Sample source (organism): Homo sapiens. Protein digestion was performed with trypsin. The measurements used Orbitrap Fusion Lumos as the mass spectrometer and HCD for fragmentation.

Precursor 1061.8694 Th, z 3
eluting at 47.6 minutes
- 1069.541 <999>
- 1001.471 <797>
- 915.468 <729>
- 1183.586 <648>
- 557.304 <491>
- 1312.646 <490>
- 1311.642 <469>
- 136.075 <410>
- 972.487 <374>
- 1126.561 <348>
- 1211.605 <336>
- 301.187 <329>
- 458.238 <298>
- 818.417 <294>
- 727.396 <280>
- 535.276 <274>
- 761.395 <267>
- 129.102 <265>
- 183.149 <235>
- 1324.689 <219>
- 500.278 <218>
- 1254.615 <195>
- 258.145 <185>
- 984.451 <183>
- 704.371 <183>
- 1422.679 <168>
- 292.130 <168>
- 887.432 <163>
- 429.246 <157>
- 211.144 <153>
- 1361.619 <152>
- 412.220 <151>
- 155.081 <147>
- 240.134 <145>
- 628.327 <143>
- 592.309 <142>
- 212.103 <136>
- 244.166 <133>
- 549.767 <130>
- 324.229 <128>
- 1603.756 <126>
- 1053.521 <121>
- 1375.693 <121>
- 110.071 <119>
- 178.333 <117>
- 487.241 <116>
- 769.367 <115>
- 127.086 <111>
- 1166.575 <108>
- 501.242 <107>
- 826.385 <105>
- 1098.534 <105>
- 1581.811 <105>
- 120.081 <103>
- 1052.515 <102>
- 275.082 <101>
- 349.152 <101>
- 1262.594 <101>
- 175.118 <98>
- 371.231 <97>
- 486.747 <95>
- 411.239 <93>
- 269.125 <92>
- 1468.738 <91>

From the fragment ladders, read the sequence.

The precursor sits at m/z 1061.8694 with charge 3+, so the neutral mass is 3182.586 Da.

y series, read from the C-terminus, beginning at water plus a proton (19.018):
y2 244.166: +225.148 = possibly K + P
y3 301.187: +57.021 = G
y4 429.246: +128.059 = Q
y(n) 557.304: +128.058 = possibly Q, or A + G
y(n) 704.371: +147.067 = F
y(n) 761.395: +57.024 = G
y(n) 818.417: +57.022 = G
y(n) 915.468: +97.051 = P
y(n) 972.487: +57.019 = G
y(n) 1069.541: +97.054 = P
y(n) 1126.561: +57.020 = G
y(n) 1183.586: +57.025 = G
y(n) 1254.615: +71.029 = A
y(n) 1311.642: +57.027 = G
Gap from the last y ion to MH+: 1871.95 = residues left unassigned

b series, reading in from the N-terminus, initial value a proton (1.007):
b2 258.145: +257.138 = possibly E + K, or R + T
b3 371.231: +113.086 = L/I
b4 500.278: +129.047 = E
b5 628.327: +128.049 = Q
b6 727.396: +99.069 = V
b7 887.432: +160.036 = C(+57.02)
b8 1001.471: +114.039 = N
b9 1098.534: +97.063 = P
b10 1211.605: +113.071 = L/I
b11 1324.689: +113.084 = L/I
b13 1468.738: +144.049 = possibly G + S
b14 1581.811: +113.073 = L/I

Joining the ladders at b 1581.811 and y 1311.642: 291.15 = possibly K + Y

These singly charged ions give only part of the sequence: {257.138}LEQVC[+57.0215]NPLL{144.049}L{291.15}GAGGPGPGGF{128.058}QG{225.148}. I and L are not distinguished.

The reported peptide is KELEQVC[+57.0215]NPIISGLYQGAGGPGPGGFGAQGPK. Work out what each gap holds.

257.138 = KE (calculated 257.138)
144.049 = SG (calculated 144.053)
291.15 = YQ (calculated 291.122)
128.058 = GA (calculated 128.059)
225.148 = PK (calculated 225.148)
The whole peptide comes to 3182.582 Da, against 3182.586 measured.

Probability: 0.99
Explained peaks: 244.166 -> y2, 301.187 -> y3, 429.246 -> y4, 557.304 -> y6, 704.371 -> y7, 761.395 -> y8, 818.417 -> y9, 915.468 -> y10, 458.238 -> y10(2+), 972.487 -> y11, 486.747 -> y11(2+), 1069.541 -> y12, 535.276 -> y12(2+), 1126.561 -> y13, 1183.586 -> y14, 1254.615 -> y15, 1311.642 -> y16, 258.145 -> b2, 371.231 -> b3, 500.278 -> b4, 628.327 -> b5, 727.396 -> b6, 887.432 -> b7, 1001.471 -> b8, 501.242 -> b8(2+), 1098.534 -> b9, 549.767 -> b9(2+), 1211.605 -> b10, 1324.689 -> b11, 1468.738 -> b13, 1581.811 -> b14, 129.102 -> y1-18, 412.220 -> y4-17, 1052.515 -> y12-17, 1166.575 -> y14-17, 1422.679 -> y17-17, 240.134 -> b2-18, 984.451 -> b8-17, 127.086 -> internal-GP-28, 155.081 -> internal-GP, 183.149 -> internal-PI-28, 211.144 -> internal-PI, 212.103 -> internal-NP, 269.125 -> internal-GGPG, 275.082 -> internal-C[+57.0215]N, 292.130 -> internal-YQ, 324.229 -> internal-PII, 349.152 -> internal-YQG, 120.081 -> imm(F), 136.075 -> imm(Y), 1053.521 -> y12-17 isotope, 1312.646 -> y16 isotope